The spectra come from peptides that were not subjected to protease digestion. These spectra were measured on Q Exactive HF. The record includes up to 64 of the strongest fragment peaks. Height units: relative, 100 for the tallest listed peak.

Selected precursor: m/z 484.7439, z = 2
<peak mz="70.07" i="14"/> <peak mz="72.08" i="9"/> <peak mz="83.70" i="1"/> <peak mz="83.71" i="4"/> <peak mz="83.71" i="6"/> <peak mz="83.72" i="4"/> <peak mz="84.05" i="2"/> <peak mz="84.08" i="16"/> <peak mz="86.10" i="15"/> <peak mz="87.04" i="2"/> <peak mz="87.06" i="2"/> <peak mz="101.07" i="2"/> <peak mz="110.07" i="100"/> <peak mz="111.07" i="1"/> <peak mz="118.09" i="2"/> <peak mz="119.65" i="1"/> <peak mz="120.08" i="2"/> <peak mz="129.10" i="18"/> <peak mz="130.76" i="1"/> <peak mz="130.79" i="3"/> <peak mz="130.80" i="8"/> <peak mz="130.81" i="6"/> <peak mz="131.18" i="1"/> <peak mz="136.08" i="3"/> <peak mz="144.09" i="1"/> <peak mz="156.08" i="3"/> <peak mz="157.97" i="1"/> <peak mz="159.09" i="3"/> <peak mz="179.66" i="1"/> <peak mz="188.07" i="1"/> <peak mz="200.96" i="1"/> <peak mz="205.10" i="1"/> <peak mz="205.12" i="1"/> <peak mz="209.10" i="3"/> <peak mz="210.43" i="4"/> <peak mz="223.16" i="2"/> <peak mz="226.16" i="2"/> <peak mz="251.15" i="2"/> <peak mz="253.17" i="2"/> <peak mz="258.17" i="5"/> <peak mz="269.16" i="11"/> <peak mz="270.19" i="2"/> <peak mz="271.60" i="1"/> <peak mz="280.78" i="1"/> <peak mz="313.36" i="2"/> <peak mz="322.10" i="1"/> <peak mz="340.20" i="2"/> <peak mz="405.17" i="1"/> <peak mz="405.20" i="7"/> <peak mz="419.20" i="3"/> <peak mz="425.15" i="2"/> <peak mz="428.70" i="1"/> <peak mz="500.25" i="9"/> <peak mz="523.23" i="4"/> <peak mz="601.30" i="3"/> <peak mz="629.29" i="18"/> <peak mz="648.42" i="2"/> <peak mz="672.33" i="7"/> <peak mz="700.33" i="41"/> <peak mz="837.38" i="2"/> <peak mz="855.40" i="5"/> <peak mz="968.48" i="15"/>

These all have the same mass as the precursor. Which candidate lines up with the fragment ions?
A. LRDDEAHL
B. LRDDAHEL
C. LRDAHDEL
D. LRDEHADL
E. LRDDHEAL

Chosen: A (LRDDEAHL).

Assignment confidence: near certain, 99%
Peak labels: 84.05 -> immonium E-H2O, 86.10 -> immonium L/I, 110.07 -> immonium H, 209.10 -> int. AH, 251.15 -> y2-H2O, 253.17 -> b2-NH3, 269.16 -> y2, 270.19 -> b2, 340.20 -> y3, 419.20 -> b7++, 500.25 -> b4, 601.30 -> a5, 629.29 -> b5, 672.33 -> a6, 700.33 -> b6, 837.38 -> b7, 855.40 -> y7, 968.48 -> precursor